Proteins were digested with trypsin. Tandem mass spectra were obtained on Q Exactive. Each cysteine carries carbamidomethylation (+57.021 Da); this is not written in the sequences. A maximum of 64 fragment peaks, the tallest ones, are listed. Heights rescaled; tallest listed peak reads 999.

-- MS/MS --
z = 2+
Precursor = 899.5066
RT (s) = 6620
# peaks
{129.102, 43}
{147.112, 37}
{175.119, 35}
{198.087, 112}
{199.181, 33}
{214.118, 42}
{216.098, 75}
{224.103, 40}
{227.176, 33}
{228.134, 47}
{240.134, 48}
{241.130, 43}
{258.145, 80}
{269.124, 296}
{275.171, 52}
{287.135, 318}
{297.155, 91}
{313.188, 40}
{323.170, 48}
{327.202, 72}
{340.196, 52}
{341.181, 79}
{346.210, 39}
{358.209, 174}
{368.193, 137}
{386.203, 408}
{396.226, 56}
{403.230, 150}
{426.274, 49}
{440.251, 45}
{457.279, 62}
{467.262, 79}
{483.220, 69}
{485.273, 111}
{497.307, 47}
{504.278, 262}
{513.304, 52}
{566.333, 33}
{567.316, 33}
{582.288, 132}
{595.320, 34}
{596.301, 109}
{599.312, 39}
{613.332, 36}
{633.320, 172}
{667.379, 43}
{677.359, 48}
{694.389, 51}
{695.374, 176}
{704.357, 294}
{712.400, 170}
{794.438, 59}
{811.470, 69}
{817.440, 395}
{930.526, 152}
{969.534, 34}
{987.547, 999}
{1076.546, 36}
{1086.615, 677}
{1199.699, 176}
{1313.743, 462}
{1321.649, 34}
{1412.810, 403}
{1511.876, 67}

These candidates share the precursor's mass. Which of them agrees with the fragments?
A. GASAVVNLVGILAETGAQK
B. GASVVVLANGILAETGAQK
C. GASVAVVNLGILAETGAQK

Best fit: A
The b and y ion matches total 22 for A, 13 for B and 16 for C.

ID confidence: near certain, 99%
Fragment matches: 129.102 -> y1-H2O, 147.112 -> y1, 198.087 -> b3-H2O, 199.181 -> int(IL-CO), 214.118 -> int(VN), 216.098 -> b3, 227.176 -> int(IL), 228.134 -> int(NL), 258.145 -> y2-NH3, 269.124 -> b4-H2O, 275.171 -> y2, 287.135 -> b4, 313.188 -> int(VVN), 327.202 -> int(VNL), 346.210 -> y3, 358.209 -> a5, 368.193 -> b5-H2O, 386.203 -> b5, 403.230 -> y4, 426.274 -> int(VVNL), 457.279 -> a6, 467.262 -> b6-H2O, 485.273 -> b6, 504.278 -> y5, 582.288 -> b7-NH3, 599.312 -> b7, 633.320 -> y6, 694.389 -> b8-H2O, 695.374 -> b8-NH3, 704.357 -> y7, 712.400 -> b8, 794.438 -> b9-NH3, 811.470 -> b9, 817.440 -> y8, 930.526 -> y9, 969.534 -> y10-H2O, 987.547 -> y10, 1086.615 -> y11, 1199.699 -> y12, 1313.743 -> y13, 1412.810 -> y14, 1511.876 -> y15